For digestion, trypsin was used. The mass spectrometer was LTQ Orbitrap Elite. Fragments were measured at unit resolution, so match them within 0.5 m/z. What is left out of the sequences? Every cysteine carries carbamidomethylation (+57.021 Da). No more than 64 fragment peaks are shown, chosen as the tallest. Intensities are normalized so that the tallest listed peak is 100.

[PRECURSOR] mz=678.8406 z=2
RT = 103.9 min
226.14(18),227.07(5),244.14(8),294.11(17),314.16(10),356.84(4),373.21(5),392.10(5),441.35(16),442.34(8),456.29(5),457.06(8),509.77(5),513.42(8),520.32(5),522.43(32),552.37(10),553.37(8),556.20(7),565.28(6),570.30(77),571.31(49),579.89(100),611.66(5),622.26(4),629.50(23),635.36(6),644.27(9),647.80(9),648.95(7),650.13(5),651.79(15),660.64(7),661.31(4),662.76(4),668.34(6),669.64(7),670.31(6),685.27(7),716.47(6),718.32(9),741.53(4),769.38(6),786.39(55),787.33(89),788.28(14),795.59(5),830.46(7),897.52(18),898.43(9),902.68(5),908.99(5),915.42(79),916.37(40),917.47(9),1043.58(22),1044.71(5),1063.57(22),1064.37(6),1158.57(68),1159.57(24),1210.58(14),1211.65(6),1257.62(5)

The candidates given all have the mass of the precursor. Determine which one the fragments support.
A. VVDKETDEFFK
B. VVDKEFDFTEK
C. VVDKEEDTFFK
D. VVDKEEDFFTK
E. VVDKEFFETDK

Choice A, VVDKETDEFFK. The b and y ions that match come to 18 for A, 13 for B, 16 for C, 12 for D and 13 for E.

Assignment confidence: very strong
Assigned peaks: 294.11 y2 | 314.16 b3 | 441.35 y3 | 522.43 y8(2+) | 552.37 y4-H2O | 570.30 y4 | 579.89 y9(2+) | 629.50 y10(2+) | 668.34 y5-NH3 | 685.27 y5 | 786.39 y6 | 787.33 b7 | 788.28 b7 isotope | 915.42 y7 | 1043.58 y8 | 1044.71 y8 isotope | 1063.57 b9 | 1064.37 b9 isotope | 1158.57 y9 | 1159.57 y9 isotope | 1210.58 b10 | 1211.65 b10 isotope | 1257.62 y10